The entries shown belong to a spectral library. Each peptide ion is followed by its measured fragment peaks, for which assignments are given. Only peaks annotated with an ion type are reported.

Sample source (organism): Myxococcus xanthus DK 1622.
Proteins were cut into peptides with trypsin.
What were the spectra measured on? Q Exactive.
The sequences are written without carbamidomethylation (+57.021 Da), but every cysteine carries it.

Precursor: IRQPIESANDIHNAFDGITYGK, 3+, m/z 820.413
186.087|7 "internal AN"
186.124|11 "y2-H2O"
187.144|8 "internal IT-CO"
204.134|47 "y2"
215.139|21 "internal IT"
251.151|11 "internal IH"
252.109|10 "internal HN"
253.166|12 "b2-NH3"
270.193|9 "b2"
367.198|34 "y3"
398.252|11 "b3"
468.246|27 "y4"
562.790|9 "b10++"
608.389|7 "b5"
611.795|40 "y11++"
638.352|24 "y6"
668.340|17 "y12++"
687.862|21 "b12++"
737.439|17 "b6"
744.882|24 "b13++"
753.374|9 "y7"
780.401|22 "b14++"
814.410|6 "p-H2O+++"
814.744|19 "p-NH3+++"
853.933|11 "b15++"
895.497|7 "b8"
900.445|17 "y8"
911.450|16 "b16++"
939.961|24 "b17++"
971.488|24 "y9"
996.503|18 "b18++"
1038.018|14 "b19-H2O++"
1085.524|35 "y10"
1124.569|100 "b10"
1222.592|19 "y11"
1237.651|44 "b11"
Reliability: high, 99%

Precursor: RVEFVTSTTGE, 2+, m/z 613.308
102.056|21 "imm(E)"
120.081|13 "imm(F)"
130.050|24 "y1-H2O"
148.061|76 "y1"
159.077|37 "internal TG"
185.092|22 "internal TT-H2O"
187.072|28 "y2-H2O"
203.102|11 "internal TT"
205.082|100 "y2"
306.130|36 "y3"
316.181|8 "b5++"
366.707|17 "b6++"
385.220|10 "b3"
401.217|10 "b7-H2O++"
502.265|19 "b9-H2O++"
532.283|28 "b4"
603.362|23 "a5"
631.357|59 "b5"
704.406|9 "a6"
714.388|11 "b6-H2O"
732.402|38 "b6"
791.438|10 "a7"
801.426|16 "b7-H2O"
819.434|28 "b7"
892.487|23 "a8"
902.472|23 "b8-H2O"
920.483|29 "b8"
993.536|20 "a9"
1021.532|26 "b9"
1078.556|15 "b10"
Reliability: high, 99%

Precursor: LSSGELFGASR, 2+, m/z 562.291
84.045|6 "imm(E-H2O)"
86.097|100 "imm(L/I)"
101.071|2 "internal GA-CO"
102.055|9 "imm(E)"
120.081|11 "imm(F)"
129.066|2 "internal GA"
145.061|5 "internal SG"
159.077|2 "internal AS"
173.129|25 "a2"
175.119|16 "y1"
183.113|6 "b2-H2O"
187.072|2 "internal GE"
201.123|18 "b2"
214.084|2 "internal SSG-H2O"
232.092|2 "internal SSG"
256.093|6 "internal SGE-H2O"
270.145|4 "b3-H2O"
274.103|5 "internal SGE"
361.134|2 "internal SSGE"
390.209|17 "y4"
537.278|25 "y5"
650.362|15 "y6"
779.402|3 "y7"
836.426|11 "y8"
923.456|25 "y9"
1010.494|19 "y10"
Reliability: high, 99%

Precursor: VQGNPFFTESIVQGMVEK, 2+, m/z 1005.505
147.112|14 "y1"
211.108|30 "b2-NH3"
228.134|98 "b2"
276.157|14 "y2"
285.155|16 "b3"
300.128|12 "internal QGN"
375.224|12 "y3"
399.199|30 "b4"
563.282|42 "y5"
691.339|35 "y6"
790.409|61 "y7"
990.523|39 "y9"
1119.573|35 "y10"
1220.609|76 "b11"
1367.688|66 "y12"
1514.758|13 "y13"
1611.811|100 "y14"
Reliability: high, 99%

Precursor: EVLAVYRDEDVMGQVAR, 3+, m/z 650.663
136.076|38 "imm(Y)"
143.118|7 "internal AV-CO"
157.133|10 "internal LA-CO"
171.113|6 "internal AV"
175.119|41 "y1"
185.128|14 "internal LA"
185.165|6 "internal VL-CO"
186.087|7 "internal GQ"
201.123|92 "a2"
211.108|11 "b2-H2O"
213.160|6 "internal VL"
229.117|40 "b2"
246.156|7 "y2"
324.192|39 "b3-H2O"
342.202|8 "b3"
345.224|6 "y3"
395.229|16 "b4-H2O"
530.304|57 "y5"
638.306|8 "y11++"
661.344|41 "y6"
719.840|54 "y12++"
760.416|25 "y7"
769.374|63 "y13++"
804.893|87 "y14++"
861.435|100 "y15++"
1004.483|7 "y9"
1172.564|25 "b10-H2O"
1190.573|9 "b10"
1271.627|6 "b11-H2O"
Reliability: high, 99%